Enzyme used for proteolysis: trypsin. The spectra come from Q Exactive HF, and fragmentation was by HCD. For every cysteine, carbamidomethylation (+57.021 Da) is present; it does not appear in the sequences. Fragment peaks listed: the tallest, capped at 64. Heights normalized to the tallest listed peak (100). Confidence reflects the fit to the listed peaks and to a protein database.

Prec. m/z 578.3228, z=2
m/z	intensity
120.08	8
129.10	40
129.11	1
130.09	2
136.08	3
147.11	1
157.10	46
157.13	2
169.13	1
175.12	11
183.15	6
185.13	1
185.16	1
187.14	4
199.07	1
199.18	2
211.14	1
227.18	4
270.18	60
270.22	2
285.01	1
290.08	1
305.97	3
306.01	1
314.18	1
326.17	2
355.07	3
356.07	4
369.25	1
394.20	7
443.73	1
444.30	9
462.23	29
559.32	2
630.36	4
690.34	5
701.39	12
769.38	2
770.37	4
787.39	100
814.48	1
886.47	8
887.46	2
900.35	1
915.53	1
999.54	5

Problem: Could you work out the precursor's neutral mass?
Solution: Subtract 1.00728 from the m/z and multiply the result by 2: 1154.631 Da.

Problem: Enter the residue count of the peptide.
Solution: 10 residues.

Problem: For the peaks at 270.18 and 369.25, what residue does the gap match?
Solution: The residue matching the gap of 99.07 is valine (V), residue mass 99.07.

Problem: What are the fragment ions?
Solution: 175.12 [y1 +R], 462.23 [y4 +GTE], 690.34 [y6 +ID], 787.39 [y7 +P], 394.20 [y7++], 886.47 [y8 +V], 443.73 [y8++], 999.54 [y9 +L], 157.10 [b1 +[Carbamyl]-I], 270.18 [b2 +L], 369.25 [b3 +V], 769.38 [y7-H2O], 770.37 [y7-NH3], 129.10 [a1], 183.15 [internal PI-CO], 211.14 [internal PI], 326.17 [internal PID], 129.11 [R immonium]

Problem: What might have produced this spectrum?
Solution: [Carbamyl]-ILVPIDGTER
Match probability: 0.90
Other possibilities: nothing close

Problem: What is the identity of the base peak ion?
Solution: m/z 787.39 is y7: the last 7 residues (PIDGTER), charge 1+.

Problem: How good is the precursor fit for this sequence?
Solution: Since the calculated m/z is 578.3220, the error works out to +1.3 ppm.

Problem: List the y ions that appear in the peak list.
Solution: y1, y4, y6, y7, y8 and y9.